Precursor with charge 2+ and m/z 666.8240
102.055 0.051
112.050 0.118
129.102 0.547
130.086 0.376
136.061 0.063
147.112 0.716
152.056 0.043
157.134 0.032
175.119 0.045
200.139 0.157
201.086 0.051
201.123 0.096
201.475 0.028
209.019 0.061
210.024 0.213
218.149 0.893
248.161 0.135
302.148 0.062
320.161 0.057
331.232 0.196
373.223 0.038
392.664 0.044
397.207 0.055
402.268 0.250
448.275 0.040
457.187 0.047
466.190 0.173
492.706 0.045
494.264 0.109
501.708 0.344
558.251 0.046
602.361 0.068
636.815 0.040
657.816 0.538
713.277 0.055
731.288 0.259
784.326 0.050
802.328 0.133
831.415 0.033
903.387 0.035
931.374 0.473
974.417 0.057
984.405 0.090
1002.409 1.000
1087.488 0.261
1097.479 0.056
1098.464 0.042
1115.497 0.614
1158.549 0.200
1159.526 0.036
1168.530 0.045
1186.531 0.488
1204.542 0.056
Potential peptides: {"ESERNDAEALAK": "firm, 99%"}
PTMs: none
Formula: C53H89N17O23
Calculated monoisotopic mass: 1331.6317 Da
Error: +1.3 ppm
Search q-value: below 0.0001
From protein: Cytochrome bc1 complex Rieske iron-sulfur subunit (RAM_11215, A0A9R0NU92)
Residues: 259-270
Protein's organism: Amycolatopsis mediterranei
Annotated peaks: 147.112 -> y1+, 218.149 -> y2+, 331.232 -> y3+, 402.268 -> y4+, 831.415 -> y8+, 494.264 -> y9++, 731.288 -> b6+, 802.328 -> b7+, 931.374 -> b8+, 466.190 -> b8++, 1002.409 -> b9+, 501.708 -> b9++, 1115.497 -> b10+, 558.251 -> b10++, 1186.531 -> b11+, 129.102 -> y1-H2O+, 130.086 -> y1-NH3+, 200.139 -> y2-H2O+, 201.123 -> y2-NH3+, 713.277 -> b6-H2O+, 784.326 -> b7-H2O+, 392.664 -> b7-H2O++, 457.187 -> b8-H2O++, 984.405 -> b9-H2O+, 492.706 -> b9-H2O++, 1097.479 -> b10-H2O+, 1098.464 -> b10-NH3+, 1168.530 -> b11-H2O+, 102.055 -> a1+, 974.417 -> a9+, 657.816 -> precursor-H2O++, 201.086 -> internal AE

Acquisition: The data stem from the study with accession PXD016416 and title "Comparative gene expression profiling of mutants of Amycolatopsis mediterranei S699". The sample material stems from Amycolatopsis mediterranei S699. Proteins were digested with trypsin. Mass spectrometer used: Q Exactive.